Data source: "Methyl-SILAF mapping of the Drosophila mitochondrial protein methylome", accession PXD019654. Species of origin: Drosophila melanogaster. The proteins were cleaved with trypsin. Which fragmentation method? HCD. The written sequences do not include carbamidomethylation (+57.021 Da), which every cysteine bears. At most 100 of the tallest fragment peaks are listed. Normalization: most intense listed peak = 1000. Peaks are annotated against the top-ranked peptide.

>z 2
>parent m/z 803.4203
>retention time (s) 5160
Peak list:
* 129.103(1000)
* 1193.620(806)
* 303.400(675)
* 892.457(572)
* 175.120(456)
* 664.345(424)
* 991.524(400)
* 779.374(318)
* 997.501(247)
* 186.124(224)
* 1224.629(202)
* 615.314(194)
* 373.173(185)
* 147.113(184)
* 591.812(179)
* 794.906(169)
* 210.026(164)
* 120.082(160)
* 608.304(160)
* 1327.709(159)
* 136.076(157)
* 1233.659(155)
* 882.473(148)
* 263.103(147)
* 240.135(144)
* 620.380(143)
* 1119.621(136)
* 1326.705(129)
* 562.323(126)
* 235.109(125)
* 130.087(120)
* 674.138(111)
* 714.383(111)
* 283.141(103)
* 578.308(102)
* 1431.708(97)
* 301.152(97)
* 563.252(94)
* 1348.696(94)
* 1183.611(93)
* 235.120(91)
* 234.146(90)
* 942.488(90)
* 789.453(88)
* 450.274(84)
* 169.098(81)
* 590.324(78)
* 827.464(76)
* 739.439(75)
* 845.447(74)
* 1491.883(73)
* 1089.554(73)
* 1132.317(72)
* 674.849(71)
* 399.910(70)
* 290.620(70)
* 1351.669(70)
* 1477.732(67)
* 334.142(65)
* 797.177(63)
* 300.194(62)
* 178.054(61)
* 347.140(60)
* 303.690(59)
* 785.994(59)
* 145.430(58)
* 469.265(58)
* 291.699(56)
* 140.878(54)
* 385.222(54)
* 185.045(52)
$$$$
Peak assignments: [(175.120, "y1 +R"), (664.345, "y5"), (779.374, "y6 +D"), (892.457, "y7 +I"), (991.524, "y8 +V"), (1119.621, "y9 +K"), (1233.659, "y10 +N"), (1348.696, "y11 +D"), (674.849, "y11(2+)"), (1477.732, "y12 +E"), (373.173, "b3 +KED"), (615.314, "b5 +NK"), (714.383, "b6 +V"), (827.464, "b7 +I"), (942.488, "b8 +D"), (1089.554, "b9 +F"), (1431.708, "b12 +NLD"), (385.222, "y3-H2O"), (240.135, "b2-H2O"), (794.906, "precursor-NH3(2+)"), (120.082, "F immonium")]
Call: KEDNKVIDFNLDR (prob. 99%)
Modified residues: none
Elemental formula: C69H112N20O24
Calculated mass: 1604.8158 Da
Matched intensity: 35%
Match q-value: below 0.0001
Protein match: Protein disulfide-isomerase (Pdi, P54399)
Protein's organism: Drosophila melanogaster
Measured neutral mass: 1604.826 Da
Stretches of unproven order: N10-D12